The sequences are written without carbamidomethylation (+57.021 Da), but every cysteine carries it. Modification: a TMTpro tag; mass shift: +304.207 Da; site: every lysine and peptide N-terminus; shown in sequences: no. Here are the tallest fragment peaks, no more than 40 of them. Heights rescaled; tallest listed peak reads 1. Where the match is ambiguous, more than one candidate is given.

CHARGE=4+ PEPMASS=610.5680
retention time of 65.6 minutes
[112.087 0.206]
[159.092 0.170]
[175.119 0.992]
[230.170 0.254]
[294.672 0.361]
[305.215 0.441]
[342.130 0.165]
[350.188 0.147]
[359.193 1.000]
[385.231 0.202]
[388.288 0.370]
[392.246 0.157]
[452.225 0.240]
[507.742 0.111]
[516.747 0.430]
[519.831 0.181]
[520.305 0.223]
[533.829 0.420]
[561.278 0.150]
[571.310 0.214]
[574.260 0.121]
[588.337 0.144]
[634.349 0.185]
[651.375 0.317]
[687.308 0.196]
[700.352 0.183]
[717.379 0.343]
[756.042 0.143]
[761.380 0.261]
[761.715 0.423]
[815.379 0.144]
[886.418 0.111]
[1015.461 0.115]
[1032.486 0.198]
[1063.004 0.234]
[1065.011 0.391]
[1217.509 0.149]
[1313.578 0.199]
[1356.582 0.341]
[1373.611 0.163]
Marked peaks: y1 (175.119), y4 (588.337), y4²⁺ (294.672), y5 (717.379), y5²⁺ (359.193), y7²⁺ (452.225), y8 (1032.486), y8²⁺ (516.747), y9²⁺ (574.260), y11 (1373.611), y11²⁺ (687.308), b1 (392.246), b2 (520.305), b3 (634.349), b4²⁺ (533.829), y3-NH3 (385.231), y4-NH3 (571.310), y5-NH3 (700.352), y5-H2O²⁺ (350.188), y6-NH3 (815.379), y7-NH3 (886.418), y8-NH3 (1015.461), y8-H2O²⁺ (507.742), y11-NH3 (1356.582), internal PED (342.130), imm R-NH3 (112.087), imm W (159.092), cleaved tag (305.215)
Top candidate: SQNKPEDEADEWARR, 0.99
Mods: only the fixed ones | Molecular formula: C91[13C]14H165N27[15N]4O35 | Mass error: -0.3 ppm | Intensity explained: 72% | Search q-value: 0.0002 | From protein: LIM domain-binding protein 3 (LDB3, O75112) | Order not shown by the fragments: P5-E6, A9-D10, W12-R14

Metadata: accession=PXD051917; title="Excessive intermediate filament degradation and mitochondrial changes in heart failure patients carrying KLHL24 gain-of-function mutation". The sample was prepared from Homo sapiens. The peptides come from proteins digested with trypsin. Instrument: Orbitrap Exploris 480, HCD.